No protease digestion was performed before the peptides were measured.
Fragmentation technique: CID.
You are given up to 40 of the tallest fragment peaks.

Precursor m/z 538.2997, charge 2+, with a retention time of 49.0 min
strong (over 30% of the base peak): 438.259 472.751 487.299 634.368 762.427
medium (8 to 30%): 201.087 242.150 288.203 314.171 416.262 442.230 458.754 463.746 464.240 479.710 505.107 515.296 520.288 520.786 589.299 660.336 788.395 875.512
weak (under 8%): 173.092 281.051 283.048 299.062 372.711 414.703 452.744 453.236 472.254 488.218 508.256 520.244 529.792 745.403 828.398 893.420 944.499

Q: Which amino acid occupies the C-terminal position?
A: Leucine or isoleucine, written L/I.

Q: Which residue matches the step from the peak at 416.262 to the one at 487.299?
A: They sit 71.037 apart, and that matches alanine (A) (residue mass 71.037).

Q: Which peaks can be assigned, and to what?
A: 288.203 -> y2, 416.262 -> y3, 487.299 -> y4, 634.368 -> y5, 762.427 -> y6, 875.512 -> y7, 438.259 -> y7(2+), 201.087 -> b2, 314.171 -> b3, 442.230 -> b4, 589.299 -> b5, 660.336 -> b6, 788.395 -> b7, 944.499 -> b8, 472.751 -> b8(2+), 745.403 -> y6-NH3, 463.746 -> b8-H2O(2+), 464.240 -> b8-NH3(2+), 173.092 -> a2, 242.150 -> int IQ

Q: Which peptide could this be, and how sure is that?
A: AEIQFAQRL, secure, 99%

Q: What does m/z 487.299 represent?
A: m/z 487.299 represents y4, namely the last 4 residues (AQRL), charge 1+.